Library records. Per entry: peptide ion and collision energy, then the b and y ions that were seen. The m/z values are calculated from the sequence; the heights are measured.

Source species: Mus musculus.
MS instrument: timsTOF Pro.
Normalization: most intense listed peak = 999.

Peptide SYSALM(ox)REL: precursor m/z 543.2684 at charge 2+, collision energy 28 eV
338.135 471 b3
409.172 280 b4
417.246 278 y3
522.256 71 b5
564.281 691 y4
669.291 105 b6
677.365 474 y5
748.402 624 y6
825.392 145 b7
835.434 999 y7
954.435 105 b8
998.498 199 y8

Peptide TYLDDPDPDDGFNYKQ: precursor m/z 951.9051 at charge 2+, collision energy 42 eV
378.202 365 b3
438.235 199 y3
493.229 292 b4
552.278 356 y4
608.256 999 b5
699.346 185 y5
705.309 164 b6
756.367 332 y6
820.336 294 b7
871.394 240 y7
917.389 109 b8
986.421 93 y8
1032.416 123 b9
1083.474 237 y9

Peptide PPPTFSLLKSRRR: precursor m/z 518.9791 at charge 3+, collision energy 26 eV
408.270 79 y6++
464.812 392 y7++
508.328 253 y8++
574.353 185 y4
581.862 354 y9++
632.386 204 y10++
680.912 999 y11++
690.909 121 b12++
729.439 403 y12++

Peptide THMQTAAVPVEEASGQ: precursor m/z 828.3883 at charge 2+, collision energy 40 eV
362.167 285 y4
370.154 344 b3
491.210 235 y5
498.213 402 b4
599.261 294 b5
620.252 221 y6
670.298 99 b6
719.321 167 y7
741.335 425 b7
816.373 664 y8
840.403 999 b8
915.442 203 y9
937.456 99 b9
986.479 212 y10
1036.524 217 b10

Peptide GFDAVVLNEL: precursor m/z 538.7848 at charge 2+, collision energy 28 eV
375.187 518 y3
488.271 375 y4
490.230 237 b5
587.340 287 y5
589.298 999 b6
702.382 599 b7
816.425 556 b8
945.468 656 b9

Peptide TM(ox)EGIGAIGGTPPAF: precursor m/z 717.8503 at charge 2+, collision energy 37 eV
431.229 740 y4
435.154 947 b4
605.260 551 b6
676.297 999 b7
759.404 448 y8
789.381 999 b8
903.424 568 b10

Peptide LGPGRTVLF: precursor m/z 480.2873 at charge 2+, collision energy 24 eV
325.187 129 b4
479.286 239 y4
481.288 184 b5
582.336 490 b6
635.388 355 y5
681.404 638 b7
692.409 306 y6
789.462 656 y7
794.488 625 b8
846.483 999 y8

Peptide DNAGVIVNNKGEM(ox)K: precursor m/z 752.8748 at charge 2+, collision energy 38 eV
301.114 686 b3
358.136 855 b4
423.191 698 y3
457.204 999 b5
480.212 578 y4
570.288 541 b6
608.307 686 y5
669.357 626 b7
722.350 445 y6
783.400 710 b8
836.393 554 y7
897.442 590 b9
935.461 686 y8
1048.546 674 y9

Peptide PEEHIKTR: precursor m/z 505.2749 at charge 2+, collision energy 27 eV
356.145 500 b3
404.262 531 y3
493.204 999 b4
517.346 389 y4
606.288 341 b5
654.405 539 y5
734.383 412 b6
783.447 634 y6
835.431 571 b7
912.490 507 y7

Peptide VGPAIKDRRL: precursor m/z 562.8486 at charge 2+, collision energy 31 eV
325.187 476 b4
438.271 546 b5
444.304 999 y3
559.331 638 y4
566.366 430 b6
681.393 960 b7
687.426 553 y5
837.494 261 b8
871.547 484 y7
968.600 530 y8
1025.621 92 y9

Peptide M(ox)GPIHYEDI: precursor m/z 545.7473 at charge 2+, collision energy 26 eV
539.235 688 y4
552.260 338 b5
676.294 567 y5
789.378 432 y6
844.366 999 b7
886.430 945 y7
943.452 486 y8
959.393 648 b8

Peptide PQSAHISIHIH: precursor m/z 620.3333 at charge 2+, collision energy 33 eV
313.151 584 b3
384.188 361 b4
406.220 438 y3
519.304 307 y4
521.247 999 b5
606.336 530 y5
634.331 77 b6
719.420 315 y6
721.363 400 b7
834.447 522 b8
856.479 653 y7
927.516 423 y8
971.506 461 b9
1014.548 284 y9
1084.590 138 b10

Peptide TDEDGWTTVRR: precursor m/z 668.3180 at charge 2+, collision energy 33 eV
461.151 999 b4
518.173 874 b5
531.336 387 y4
632.384 137 y5
704.252 524 b6
805.300 125 b7
818.463 312 y6